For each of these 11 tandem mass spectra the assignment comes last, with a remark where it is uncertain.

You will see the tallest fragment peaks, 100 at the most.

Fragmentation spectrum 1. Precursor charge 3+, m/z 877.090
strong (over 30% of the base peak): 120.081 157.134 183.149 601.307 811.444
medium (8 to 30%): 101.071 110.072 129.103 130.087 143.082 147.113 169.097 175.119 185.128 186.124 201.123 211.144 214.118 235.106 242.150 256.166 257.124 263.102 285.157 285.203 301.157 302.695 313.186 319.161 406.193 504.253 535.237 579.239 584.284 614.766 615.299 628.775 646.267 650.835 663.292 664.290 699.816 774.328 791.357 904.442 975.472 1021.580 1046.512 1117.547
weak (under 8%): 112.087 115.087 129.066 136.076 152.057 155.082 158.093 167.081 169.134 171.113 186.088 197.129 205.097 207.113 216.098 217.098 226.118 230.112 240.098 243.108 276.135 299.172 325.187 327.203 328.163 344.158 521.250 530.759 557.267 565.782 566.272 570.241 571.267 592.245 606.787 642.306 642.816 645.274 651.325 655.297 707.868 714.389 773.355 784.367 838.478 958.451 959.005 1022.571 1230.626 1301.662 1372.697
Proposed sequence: unassigned
Neutral mass: 2628.248 Da

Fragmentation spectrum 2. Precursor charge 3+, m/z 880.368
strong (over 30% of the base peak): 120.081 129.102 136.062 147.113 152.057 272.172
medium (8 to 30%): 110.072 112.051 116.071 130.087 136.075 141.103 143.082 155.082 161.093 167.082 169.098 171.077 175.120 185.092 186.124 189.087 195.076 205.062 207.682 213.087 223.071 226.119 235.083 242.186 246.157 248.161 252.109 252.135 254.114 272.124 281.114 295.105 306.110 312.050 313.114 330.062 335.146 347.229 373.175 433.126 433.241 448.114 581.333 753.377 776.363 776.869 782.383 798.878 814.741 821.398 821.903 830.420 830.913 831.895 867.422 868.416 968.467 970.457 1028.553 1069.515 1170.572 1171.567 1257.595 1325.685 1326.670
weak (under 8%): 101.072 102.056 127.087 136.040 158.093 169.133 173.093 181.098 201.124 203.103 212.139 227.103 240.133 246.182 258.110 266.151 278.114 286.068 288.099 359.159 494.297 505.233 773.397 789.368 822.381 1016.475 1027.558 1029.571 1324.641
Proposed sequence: no peptide assigned
Neutral mass: 2638.082 Da

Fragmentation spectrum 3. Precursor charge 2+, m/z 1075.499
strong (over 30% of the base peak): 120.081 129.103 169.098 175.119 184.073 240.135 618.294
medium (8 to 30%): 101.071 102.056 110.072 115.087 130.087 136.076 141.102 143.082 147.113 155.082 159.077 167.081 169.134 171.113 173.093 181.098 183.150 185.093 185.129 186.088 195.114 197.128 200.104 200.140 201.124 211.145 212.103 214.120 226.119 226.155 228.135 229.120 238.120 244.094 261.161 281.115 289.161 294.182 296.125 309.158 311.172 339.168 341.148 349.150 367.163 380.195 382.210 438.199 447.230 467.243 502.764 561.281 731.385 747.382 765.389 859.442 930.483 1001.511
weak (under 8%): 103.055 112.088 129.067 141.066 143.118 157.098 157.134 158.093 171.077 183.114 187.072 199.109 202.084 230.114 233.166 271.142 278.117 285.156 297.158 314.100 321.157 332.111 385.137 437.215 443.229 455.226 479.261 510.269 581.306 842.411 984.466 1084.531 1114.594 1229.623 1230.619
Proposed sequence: GGPLGIQRPGY[Phospho]GGGGQGGSQNR [0.70] or GGPLGIQRPGYGGGGQGGS[Phospho]QNR [0.05]
The peaks do not settle the modification site.
Neutral mass: 2148.983 Da
Fragment assignments, assuming the first:
101.07 → immonium Q
112.09 → immonium R-NH3
136.08 → immonium Y
158.09 → y1-NH3
175.12 → y1
212.10 → b3
289.16 → y2
382.21 → b5
561.28 → y5
618.29 → y6

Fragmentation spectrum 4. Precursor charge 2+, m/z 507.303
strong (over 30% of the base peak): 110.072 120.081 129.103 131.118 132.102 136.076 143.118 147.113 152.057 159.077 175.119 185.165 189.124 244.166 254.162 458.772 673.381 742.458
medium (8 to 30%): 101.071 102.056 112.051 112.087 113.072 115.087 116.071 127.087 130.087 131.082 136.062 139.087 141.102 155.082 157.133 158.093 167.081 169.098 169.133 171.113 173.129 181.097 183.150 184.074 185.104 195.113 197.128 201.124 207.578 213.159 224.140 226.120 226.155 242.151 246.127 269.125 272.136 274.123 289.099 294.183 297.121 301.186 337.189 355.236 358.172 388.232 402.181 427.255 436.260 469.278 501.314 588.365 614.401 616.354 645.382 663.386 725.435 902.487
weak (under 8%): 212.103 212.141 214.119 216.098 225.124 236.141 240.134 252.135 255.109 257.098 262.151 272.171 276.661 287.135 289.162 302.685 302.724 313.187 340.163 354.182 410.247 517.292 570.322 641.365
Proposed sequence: LVAASQAALGL [0.80]
Neutral mass: 1012.591 Da
Fragment assignments:
101.07 → immonium Q
132.10 → y1
171.11 → y2-H2O
185.17 → a2
189.12 → y2
213.16 → b2
355.24 → b4
570.32 → b6
641.37 → b7

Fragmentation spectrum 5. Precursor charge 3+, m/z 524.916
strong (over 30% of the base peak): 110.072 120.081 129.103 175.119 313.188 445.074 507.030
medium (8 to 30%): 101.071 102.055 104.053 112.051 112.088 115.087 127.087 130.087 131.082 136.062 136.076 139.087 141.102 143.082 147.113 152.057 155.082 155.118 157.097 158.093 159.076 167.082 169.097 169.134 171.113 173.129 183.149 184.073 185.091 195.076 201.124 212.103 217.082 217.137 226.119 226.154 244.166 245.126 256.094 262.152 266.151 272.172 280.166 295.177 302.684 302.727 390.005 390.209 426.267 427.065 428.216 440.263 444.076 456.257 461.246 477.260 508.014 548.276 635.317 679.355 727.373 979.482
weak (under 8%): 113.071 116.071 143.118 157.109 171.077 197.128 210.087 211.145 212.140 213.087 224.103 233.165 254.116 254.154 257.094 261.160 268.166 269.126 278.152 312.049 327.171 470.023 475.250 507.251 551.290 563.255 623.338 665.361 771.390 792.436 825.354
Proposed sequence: RTS[Phospho]IATDLSSAQSR [0.40] or RTSIAT[Phospho]DLSSAQSR [0.30] or RT[Phospho]SIATDLSSAQSR [0.20]
The peaks do not settle the modification site.
Neutral mass: 1571.726 Da
Fragment assignments, assuming the first:
101.07 → immonium Q
112.09 → immonium R-NH3
157.11 → y1-H2O
158.09 → y1-NH3
175.12 → y1
245.13 → y2-NH3
262.15 → y2
327.17 → b3-H3PO4
390.21 → y3
440.26 → b4-H3PO4
461.25 → y4
548.28 → y5
635.32 → y6
727.37 → b7-H3PO4
825.35 → b7

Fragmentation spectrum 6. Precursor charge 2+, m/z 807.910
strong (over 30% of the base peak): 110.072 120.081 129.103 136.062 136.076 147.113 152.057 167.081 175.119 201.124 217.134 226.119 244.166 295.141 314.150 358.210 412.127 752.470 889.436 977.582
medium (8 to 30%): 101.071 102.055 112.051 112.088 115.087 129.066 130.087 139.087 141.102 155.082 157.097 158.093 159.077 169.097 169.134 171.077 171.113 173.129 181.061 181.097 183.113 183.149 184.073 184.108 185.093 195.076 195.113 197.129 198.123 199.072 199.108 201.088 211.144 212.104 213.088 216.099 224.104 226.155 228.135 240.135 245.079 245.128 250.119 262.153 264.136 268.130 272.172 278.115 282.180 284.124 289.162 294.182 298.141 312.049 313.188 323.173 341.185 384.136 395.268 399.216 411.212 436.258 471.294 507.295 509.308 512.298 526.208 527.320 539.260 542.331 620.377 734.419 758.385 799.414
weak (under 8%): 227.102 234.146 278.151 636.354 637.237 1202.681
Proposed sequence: none found
Neutral mass: 1613.805 Da

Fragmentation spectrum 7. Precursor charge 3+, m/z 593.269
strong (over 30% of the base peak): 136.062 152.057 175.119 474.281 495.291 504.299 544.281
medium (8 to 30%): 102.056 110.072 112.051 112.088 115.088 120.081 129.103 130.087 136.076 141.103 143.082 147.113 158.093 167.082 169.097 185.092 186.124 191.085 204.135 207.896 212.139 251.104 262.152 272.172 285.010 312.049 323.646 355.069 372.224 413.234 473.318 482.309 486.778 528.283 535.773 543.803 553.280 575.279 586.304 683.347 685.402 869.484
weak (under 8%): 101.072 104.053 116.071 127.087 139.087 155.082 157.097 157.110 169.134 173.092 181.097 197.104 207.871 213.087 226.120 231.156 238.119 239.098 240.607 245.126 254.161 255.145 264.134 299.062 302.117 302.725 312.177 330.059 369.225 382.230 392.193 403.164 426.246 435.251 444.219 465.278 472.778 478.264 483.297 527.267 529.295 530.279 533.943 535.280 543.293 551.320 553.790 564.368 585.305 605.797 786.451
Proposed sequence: no reliable match
Neutral mass: 1776.785 Da

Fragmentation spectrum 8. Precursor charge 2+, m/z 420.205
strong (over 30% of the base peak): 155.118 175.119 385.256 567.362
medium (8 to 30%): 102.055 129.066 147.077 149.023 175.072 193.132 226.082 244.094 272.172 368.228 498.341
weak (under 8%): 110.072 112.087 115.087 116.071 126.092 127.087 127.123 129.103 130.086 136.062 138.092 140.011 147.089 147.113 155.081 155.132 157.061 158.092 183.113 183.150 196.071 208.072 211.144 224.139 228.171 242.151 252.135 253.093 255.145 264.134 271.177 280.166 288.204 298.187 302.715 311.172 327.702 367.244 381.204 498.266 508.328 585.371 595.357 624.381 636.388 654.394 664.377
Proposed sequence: SSS[Phospho]LPIR [0.60] or SSS[Phospho]IPLR [0.35]
The I/L forms fit the peaks equally well.
Neutral mass: 838.395 Da
Fragment assignments, assuming the first:
112.09 → immonium R-NH3
147.08 → a2
157.06 → b2-H2O
158.09 → y1-NH3
175.07 → b2
175.12 → y1
183.15 → int. LP-CO
211.14 → int. LP
244.09 → b3-H3PO4
271.18 → y2-NH3
288.20 → y2
327.70 → y6-H3PO4²⁺
367.24 → y3-H2O
368.23 → y3-NH3
385.26 → y3
498.34 → y4
567.36 → y5-H3PO4
654.39 → y6-H3PO4

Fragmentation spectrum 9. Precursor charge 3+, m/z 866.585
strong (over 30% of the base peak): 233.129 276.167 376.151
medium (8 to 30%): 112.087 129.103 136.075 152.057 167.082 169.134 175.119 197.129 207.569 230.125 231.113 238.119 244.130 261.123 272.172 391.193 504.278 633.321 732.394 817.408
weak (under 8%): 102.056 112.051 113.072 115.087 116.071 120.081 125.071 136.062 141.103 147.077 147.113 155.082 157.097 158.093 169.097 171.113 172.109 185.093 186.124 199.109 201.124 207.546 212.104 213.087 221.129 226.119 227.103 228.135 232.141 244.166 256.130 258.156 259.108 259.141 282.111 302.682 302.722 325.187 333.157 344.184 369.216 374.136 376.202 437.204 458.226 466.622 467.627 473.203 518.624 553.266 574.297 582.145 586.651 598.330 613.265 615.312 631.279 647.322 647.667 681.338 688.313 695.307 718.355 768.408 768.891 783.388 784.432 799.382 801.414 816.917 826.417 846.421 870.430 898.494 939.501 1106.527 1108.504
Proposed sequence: unassigned
Neutral mass: 2596.733 Da

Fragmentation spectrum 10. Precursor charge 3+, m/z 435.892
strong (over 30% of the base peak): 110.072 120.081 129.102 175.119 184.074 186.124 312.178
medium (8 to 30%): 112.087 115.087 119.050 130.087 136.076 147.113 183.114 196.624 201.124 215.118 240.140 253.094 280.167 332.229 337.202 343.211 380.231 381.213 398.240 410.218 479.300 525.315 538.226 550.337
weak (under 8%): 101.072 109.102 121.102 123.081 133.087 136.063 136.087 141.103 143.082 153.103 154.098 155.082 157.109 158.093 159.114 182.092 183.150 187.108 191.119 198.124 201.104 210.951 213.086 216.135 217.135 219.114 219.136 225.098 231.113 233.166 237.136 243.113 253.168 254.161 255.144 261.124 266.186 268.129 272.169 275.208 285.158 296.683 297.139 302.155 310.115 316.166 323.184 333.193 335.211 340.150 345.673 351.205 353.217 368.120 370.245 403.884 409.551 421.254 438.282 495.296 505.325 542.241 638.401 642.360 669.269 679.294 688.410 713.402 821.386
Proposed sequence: not identified
Neutral mass: 1304.654 Da

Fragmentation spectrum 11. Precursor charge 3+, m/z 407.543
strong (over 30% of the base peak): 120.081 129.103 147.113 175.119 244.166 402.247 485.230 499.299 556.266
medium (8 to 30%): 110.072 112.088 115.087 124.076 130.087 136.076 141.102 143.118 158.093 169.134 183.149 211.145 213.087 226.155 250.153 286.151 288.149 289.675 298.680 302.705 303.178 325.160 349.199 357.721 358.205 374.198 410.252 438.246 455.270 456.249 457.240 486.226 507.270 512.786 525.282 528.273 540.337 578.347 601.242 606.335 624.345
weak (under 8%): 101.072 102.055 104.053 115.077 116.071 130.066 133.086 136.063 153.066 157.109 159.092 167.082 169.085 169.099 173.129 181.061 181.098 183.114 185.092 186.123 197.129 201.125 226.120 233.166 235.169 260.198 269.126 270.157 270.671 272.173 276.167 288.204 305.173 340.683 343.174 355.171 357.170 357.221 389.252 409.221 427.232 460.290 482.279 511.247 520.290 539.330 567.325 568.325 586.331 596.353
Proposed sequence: EGRLS[Phospho]VPVQR [0.98]
Neutral mass: 1219.607 Da
Residues whose order the peaks leave open: E1-R3, L4-V6
Fragment assignments:
101.07 → immonium Q
102.06 → a1
112.09 → immonium R-NH3
157.11 → y1-H2O
158.09 → y1-NH3
175.12 → y1
250.15 → y4²⁺
286.15 → y2-NH3
303.18 → y2
325.16 → b3-H2O
343.17 → b3
402.25 → y3
438.25 → b4-H2O
499.30 → y4
525.28 → b5-H3PO4
624.35 → b6-H3PO4

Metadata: The sample was obtained from Neurospora crassa. The peptides result from digestion with trypsin. The spectra were recorded on Q Exactive.